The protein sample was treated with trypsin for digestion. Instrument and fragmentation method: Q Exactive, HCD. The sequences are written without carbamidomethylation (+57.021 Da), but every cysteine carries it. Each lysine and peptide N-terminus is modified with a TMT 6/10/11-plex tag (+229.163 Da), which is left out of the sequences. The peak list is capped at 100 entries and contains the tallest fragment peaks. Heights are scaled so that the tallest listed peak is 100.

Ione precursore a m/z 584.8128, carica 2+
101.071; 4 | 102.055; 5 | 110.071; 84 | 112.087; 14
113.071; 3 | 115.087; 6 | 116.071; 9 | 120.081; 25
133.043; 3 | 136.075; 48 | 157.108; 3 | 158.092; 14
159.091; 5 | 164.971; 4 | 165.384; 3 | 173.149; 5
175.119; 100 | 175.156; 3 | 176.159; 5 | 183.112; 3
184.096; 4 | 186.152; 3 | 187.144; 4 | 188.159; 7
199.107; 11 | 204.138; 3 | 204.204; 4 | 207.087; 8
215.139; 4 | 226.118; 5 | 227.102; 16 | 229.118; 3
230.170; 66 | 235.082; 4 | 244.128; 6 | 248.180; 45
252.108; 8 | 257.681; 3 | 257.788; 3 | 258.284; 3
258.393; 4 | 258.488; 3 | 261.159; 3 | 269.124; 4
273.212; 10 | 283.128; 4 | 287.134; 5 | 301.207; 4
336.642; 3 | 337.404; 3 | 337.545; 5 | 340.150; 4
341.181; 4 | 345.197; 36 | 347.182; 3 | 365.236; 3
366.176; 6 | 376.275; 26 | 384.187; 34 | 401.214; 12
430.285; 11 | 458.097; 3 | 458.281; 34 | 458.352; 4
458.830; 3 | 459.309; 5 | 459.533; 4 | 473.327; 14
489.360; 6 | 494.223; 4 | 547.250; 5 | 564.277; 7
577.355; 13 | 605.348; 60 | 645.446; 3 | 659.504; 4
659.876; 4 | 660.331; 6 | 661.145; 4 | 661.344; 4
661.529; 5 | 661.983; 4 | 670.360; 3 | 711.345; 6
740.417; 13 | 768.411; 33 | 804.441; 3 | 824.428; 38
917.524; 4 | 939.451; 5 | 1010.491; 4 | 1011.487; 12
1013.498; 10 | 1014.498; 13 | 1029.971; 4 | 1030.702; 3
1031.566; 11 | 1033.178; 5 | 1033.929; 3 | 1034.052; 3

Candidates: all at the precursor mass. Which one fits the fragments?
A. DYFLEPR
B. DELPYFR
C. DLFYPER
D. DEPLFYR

Candidate C.

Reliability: 99%
Labelled peaks: 102.055 [immonium E], 112.087 [immonium R-NH3], 120.081 [immonium F], 136.075 [immonium Y], 157.108 [y1-H2O], 158.092 [y1-NH3], 175.119 [y1], 199.107 [internal PE-CO], 227.102 [internal PE], 230.170 [intact tag], 261.159 [internal LF], 287.134 [y2-NH3], 345.197 [b1], 384.187 [y3-NH3], 401.214 [y3], 430.285 [a2], 458.281 [b2], 547.250 [y4-NH3], 564.277 [y4], 577.355 [a3], 605.348 [b3], 711.345 [y5], 740.417 [a4], 768.411 [b4], 824.428 [y6]